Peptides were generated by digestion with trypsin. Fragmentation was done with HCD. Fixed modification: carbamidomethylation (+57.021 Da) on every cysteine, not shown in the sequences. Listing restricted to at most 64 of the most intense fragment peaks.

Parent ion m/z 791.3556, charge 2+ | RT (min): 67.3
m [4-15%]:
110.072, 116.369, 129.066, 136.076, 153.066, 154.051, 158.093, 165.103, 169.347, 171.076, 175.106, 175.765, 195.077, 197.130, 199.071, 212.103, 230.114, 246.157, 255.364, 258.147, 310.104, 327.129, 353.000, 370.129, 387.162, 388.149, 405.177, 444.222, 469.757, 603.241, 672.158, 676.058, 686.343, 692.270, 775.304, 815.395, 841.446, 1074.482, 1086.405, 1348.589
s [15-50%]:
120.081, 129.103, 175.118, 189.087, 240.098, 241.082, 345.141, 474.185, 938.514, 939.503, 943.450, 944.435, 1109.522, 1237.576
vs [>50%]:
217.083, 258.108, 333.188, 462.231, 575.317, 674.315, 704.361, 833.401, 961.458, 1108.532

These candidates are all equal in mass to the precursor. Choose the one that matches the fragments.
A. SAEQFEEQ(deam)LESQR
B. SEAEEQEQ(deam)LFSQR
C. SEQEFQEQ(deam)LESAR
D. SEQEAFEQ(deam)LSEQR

C - SEQEFQEQ(deam)LESAR.

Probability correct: 0.99
Peak assignments:
120.081 → immonium F
158.093 → y1-NH3
175.118 → y1
189.087 → a2
199.071 → b2-H2O
217.083 → b2
230.114 → int EQ-CO
240.098 → int EQ-H2O
246.157 → y2
258.108 → int EQ
327.129 → b3-H2O
333.188 → y3
345.141 → b3
405.177 → int QEF
444.222 → y4-H2O
462.231 → y4
474.185 → b4
575.317 → y5
603.241 → b5-H2O
674.315 → y11-H2O²⁺
686.343 → y6-H2O
704.361 → y6
815.395 → y7-H2O
833.401 → y7
943.450 → y8-H2O
944.435 → y8-NH3
961.458 → y8
1108.532 → y9
1237.576 → y10
1348.589 → y11-NH3